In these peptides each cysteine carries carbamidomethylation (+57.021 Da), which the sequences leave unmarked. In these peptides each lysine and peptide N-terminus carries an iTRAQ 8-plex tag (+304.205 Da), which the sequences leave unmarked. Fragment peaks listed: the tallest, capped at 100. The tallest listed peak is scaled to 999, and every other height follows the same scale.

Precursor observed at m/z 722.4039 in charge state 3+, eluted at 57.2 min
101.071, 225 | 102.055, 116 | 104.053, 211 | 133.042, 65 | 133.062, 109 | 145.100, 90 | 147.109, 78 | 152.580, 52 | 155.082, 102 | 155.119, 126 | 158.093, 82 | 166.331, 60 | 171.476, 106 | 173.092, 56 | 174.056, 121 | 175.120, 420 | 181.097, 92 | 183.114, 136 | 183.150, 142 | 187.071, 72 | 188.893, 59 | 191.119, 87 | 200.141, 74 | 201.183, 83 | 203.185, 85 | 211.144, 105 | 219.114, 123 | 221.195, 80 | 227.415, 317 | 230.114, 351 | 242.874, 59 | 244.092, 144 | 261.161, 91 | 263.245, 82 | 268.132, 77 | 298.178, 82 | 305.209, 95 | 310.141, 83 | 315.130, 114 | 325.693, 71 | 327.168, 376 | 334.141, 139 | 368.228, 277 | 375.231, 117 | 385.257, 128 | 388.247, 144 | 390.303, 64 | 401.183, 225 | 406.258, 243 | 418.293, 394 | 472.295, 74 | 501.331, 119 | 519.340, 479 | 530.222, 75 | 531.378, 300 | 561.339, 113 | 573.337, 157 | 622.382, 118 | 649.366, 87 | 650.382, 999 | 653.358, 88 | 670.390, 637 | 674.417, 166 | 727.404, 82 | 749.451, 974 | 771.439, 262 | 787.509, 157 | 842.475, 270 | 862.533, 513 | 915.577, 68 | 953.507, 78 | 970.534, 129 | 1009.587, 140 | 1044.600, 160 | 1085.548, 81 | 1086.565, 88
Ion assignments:
y(1) +R	175.120
y(3) +PI	385.257
y(4) +S	472.295
y(5) +T	573.337
y(6) +P	670.390
y(7) +T	771.439
y(8) +A	842.475
y(9) +Q	970.534
y(10) +D	1085.548
b(1) +T	406.258
b(2) +I	519.340
b(3) +M	650.382
b(4) +V	749.451
b(5) +L	862.533
b(6) +F	1009.587
y(1)-NH3	158.093
y(3)-NH3	368.228
y(6)-NH3	653.358
y(9)-NH3	953.507
b(2)-H2O	501.331
a(3)	622.382
internal AT-H2O	155.082
internal AT	173.092
internal PI-CO	183.150
internal AD	187.071
internal FA-CO	191.119
internal PI	211.144
internal FA	219.114
internal DQ	244.092
internal LF	261.161
internal SPI	298.178
internal ADQ	315.130
internal FAD	334.141
Imm-Q	101.071
Imm-M	104.053
First choice: TIMVLFADQATPTSPIR
Assignment confidence: 0.99
PTMs: only the fixed ones | Monoisotopic mass: 2164.1869 Da | Precursor mass error: +1.4 ppm | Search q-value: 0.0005 | Protein match: Filamin A (FLNA, A0A452E7C9) | Taxon: Capra hircus | Specificity: one end was not made by the enzyme | Stretches of unproven order: P15-I16

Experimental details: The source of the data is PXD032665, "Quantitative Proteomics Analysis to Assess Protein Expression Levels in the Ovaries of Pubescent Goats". Sample: Capra hircus. The peptides result from digestion with trypsin. The peptides were measured on Q Exactive HF.